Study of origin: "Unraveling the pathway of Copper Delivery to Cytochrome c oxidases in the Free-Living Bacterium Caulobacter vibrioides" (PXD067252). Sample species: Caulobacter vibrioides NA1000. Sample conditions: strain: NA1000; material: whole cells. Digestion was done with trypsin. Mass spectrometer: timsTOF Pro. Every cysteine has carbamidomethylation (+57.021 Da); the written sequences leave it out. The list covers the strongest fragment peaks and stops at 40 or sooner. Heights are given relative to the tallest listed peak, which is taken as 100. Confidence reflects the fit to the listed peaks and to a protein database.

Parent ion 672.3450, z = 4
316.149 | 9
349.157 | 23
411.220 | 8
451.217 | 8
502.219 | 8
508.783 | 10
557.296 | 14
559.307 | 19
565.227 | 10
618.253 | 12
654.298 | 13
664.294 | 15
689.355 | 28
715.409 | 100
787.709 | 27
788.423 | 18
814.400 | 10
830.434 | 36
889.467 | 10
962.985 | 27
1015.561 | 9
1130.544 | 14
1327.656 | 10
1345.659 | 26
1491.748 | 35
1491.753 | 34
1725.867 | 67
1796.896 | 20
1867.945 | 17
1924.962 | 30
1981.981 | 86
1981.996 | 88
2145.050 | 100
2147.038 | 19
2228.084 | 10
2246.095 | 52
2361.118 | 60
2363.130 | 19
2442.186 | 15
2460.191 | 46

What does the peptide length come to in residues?
It contains 27 residues.

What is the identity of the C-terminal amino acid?
R = arginine.

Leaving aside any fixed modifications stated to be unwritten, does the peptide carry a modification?
Modifications to report: none.

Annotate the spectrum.
* 715.409 = y6
* 830.434 = y7 +D
* 1015.561 = y9 +GK
* 689.355 = y13^2
* 1491.753 = y15 +GG
* 1725.867 = y17 +PH
* 1796.896 = y18 +A
* 1867.945 = y19 +A
* 1924.962 = y20 +G
* 962.985 = y20^2
* 1981.981 = y21 +G
* 2145.050 = y22 +Y
* 2246.095 = y23 +T
* 2361.118 = y24 +D
* 787.709 = y24^3
* 2460.191 = y25 +V
* 2228.084 = y23-18
* 2442.186 = y25-18
* 316.149 = internal VDT

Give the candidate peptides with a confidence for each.
IIVDTYGGAAPHGGGAFSGKDPTKVDR, secure